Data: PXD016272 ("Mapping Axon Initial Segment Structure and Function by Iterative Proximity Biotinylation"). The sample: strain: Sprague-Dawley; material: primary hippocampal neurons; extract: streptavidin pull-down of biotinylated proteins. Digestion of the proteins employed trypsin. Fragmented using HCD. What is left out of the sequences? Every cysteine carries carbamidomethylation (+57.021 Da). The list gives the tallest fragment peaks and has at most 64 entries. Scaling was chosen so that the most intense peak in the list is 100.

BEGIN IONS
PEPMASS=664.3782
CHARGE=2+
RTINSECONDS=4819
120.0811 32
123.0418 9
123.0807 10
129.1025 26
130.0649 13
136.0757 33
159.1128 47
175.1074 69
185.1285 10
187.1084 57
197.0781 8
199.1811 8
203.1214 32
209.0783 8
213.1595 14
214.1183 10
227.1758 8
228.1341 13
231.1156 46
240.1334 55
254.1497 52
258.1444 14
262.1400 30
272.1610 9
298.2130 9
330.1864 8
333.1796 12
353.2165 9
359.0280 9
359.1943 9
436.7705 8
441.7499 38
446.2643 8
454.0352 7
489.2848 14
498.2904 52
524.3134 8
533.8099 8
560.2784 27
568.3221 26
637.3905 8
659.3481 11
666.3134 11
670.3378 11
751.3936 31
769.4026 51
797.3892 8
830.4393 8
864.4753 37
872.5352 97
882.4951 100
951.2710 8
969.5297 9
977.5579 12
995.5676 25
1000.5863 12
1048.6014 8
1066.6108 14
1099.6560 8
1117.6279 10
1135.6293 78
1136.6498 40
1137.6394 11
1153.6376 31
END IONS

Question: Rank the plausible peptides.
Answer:
- EKTPVDVILASVG (0.99)

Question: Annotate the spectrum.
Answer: b8 (882.4951), b11-H2O (1135.6293), y2 (175.1074), int(SV) (187.1084), b2-H2O (240.1334), int(LAS-H2O) (254.1497), b9²⁺ (498.2904), b7 (769.4026), int(SV-CO) (159.1128), b8²⁺ (441.7499), b8-H2O (864.4753), b11 (1153.6376), b7-H2O (751.3936), y3 (262.1400), b11-H2O²⁺ (568.3221), b9 (995.5676), b2 (258.1444), b10 (1066.6108), b9-H2O²⁺ (489.2848), int(VI) (213.1595), b9-H2O (977.5579), y4 (333.1796), b6 (670.3378), int(LA) (185.1285), int(ILA) (298.2130), int(LAS) (272.1610), b3 (359.1943), int(IL) (227.1758), int(IL-CO) (199.1811), int(PVDVIL) (637.3905), b10²⁺ (533.8099), y5 (446.2643), b10-H2O (1048.6014)